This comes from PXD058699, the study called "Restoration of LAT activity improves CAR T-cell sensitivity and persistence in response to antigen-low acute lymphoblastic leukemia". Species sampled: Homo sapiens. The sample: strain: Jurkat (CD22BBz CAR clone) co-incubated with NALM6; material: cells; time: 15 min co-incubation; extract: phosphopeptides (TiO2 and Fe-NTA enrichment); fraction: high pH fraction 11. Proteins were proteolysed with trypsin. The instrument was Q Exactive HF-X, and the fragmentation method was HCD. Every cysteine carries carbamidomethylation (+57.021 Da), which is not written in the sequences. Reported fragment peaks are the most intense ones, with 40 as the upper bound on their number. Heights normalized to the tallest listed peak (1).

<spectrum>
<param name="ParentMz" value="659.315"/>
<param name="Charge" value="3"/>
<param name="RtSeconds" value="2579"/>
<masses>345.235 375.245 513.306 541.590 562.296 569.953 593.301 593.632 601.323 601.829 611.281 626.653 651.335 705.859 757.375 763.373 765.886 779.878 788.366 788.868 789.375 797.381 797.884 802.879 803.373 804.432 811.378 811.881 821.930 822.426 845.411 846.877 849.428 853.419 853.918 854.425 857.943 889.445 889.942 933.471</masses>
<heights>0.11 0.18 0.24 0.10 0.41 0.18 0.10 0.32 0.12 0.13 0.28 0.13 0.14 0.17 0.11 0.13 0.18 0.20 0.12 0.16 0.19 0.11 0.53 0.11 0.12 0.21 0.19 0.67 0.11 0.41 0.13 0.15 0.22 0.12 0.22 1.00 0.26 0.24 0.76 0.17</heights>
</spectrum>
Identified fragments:
  804.432 y6
  933.471 y7 +E
  705.859 y11(2+)
  763.373 y12(2+) +D
  846.877 y13(2+) +S[Phospho]
  797.884 y13-H3PO4(2+)
  854.425 y14-H3PO4(2+)
  889.942 y15-H3PO4(2+)
  626.653 precursor-H3PO4(3+)
Best match: VALS[Phospho]DDETK[Label:2H(4)]ETENM[Oxidation]R[Label:13C(6)]K[Label:2H(4)]
How sure: 90%
Chemical formula: C69[13C]6H121[2H]8N22O35PS
Calculated monoisotopic mass: 1974.9152 Da
Backbone bonds with an ion: 5 of 15
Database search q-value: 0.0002
Organism: Homo sapiens
Neutral mass: 1974.923 Da
Stretches of unproven order: V1-L3, D6-K9, T11-K16